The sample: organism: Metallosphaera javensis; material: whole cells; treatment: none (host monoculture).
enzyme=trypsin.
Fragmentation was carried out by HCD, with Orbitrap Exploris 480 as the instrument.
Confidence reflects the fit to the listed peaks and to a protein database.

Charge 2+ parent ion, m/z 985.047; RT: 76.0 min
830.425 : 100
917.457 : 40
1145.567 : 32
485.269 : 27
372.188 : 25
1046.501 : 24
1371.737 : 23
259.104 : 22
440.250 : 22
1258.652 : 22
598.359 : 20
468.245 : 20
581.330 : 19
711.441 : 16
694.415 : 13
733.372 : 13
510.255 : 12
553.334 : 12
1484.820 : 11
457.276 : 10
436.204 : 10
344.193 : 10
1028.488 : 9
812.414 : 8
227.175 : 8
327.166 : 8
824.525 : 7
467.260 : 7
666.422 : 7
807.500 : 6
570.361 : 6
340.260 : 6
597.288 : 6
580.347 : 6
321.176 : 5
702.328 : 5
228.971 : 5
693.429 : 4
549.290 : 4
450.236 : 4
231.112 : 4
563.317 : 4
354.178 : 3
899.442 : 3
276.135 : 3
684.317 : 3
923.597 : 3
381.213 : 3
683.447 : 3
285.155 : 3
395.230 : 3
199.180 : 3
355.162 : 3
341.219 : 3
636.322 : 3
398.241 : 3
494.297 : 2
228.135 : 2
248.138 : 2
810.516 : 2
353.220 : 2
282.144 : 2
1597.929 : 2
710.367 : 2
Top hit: SGNLLILLVESPPSIDSSK
Estimated probability: 99%
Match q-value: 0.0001 | Neutral mass: 1968.079 Da | Order not shown by the fragments: S1-N3, S17-K19
Explained peaks:
internal-LL-CO 199.180
internal-LL 227.175
internal-NL 228.135
a3 231.112
b3 259.104
internal-SPP 282.144
internal-GNL 285.155
y3 321.176
internal-LLI 340.260
internal-NLL 341.219
a4 344.193
b4-H2O 354.178
b4-NH3 355.162
b4 372.188
internal-PPSI 395.230
internal-GNLL 398.241
y4 436.204
a5 457.276
b5-H2O 467.260
b5-NH3 468.245
b5 485.269
internal-PPSID 510.255
y5 549.290
a6 570.361
b6-H2O 580.347
b6-NH3 581.330
internal-PPSIDS 597.288
b6 598.359
y6 636.322
a7 683.447
b7-H2O 693.429
b7-NH3 694.415
b7 711.441
y7 733.372
b8-NH3 807.500
y8-H2O 812.414
b8 824.525
y8 830.425
y9-H2O 899.442
y9 917.457
b9 923.597
y10-H2O 1028.488
y10 1046.501
y11 1145.567
y12 1258.652
y13 1371.737
y14 1484.820